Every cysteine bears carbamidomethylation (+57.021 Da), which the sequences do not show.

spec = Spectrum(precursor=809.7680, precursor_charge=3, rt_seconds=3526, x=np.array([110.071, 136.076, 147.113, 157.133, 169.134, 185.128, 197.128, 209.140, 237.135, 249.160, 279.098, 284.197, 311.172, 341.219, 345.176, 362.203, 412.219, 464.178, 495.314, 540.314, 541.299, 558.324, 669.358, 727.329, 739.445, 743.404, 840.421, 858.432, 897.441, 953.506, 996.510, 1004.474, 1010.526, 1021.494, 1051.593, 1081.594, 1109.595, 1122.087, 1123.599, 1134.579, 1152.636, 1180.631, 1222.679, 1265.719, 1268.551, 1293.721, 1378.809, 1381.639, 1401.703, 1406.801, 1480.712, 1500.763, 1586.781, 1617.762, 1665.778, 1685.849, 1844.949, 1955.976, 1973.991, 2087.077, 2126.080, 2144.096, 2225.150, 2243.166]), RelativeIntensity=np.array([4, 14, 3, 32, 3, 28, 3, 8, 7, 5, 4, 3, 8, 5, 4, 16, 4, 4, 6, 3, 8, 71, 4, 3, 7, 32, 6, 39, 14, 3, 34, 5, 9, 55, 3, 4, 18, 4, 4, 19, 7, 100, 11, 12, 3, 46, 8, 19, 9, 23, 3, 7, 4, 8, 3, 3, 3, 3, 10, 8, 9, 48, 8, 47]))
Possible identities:
- AIVGLERPTGGEILYDGQPVNTK [secure]
Calculated mass: 2426.2805 Da
Error: +0.7 ppm
Bonds covered: 15 of 22
Precursor neutral mass: 2426.282 Da
Residues the ladder does not order: A1-I2, P8-G11, G17-Q18, P19-V20, N21-T22
Annotated peaks: b12 = 1180.631 | y5 = 558.324 | y9 = 1021.494 | y20 = 2144.096 | y21 = 2243.166 | b13 = 1293.721 | y8 = 858.432 | y7 = 743.404 | a2 = 157.133 | b2 = 185.128 | b14 = 1406.801 | y10 = 1134.579 | y3 = 362.203 | immonium Y = 136.076 | a13 = 1265.719 | y18 = 1973.991 | y20-18 = 2126.080 | a14 = 1378.809 | y5-17 = 541.299 | PVN internal = 311.172 | y19 = 2087.077 | y21-18 = 2225.150 | a12 = 1152.636 | b7 = 739.445 | y8-18 = 840.421 | b4 = 341.219 | y9-17 = 1004.474 | y21^2 = 1122.087 | PVNT internal = 412.219 | YDGQ internal = 464.178 | y3-17 = 345.176 | y6-17 = 669.358 | YD internal = 279.098 | y18-18 = 1955.976 | y5-18 = 540.314 | b3 = 284.197 | y17 = 1844.949 | PV internal = 197.128 | b11 = 1051.593 | y1 = 147.113 | PV-28 internal = 169.134

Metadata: Enzymatic digestion was performed using trypsin. Spectra from Orbitrap Exploris 480.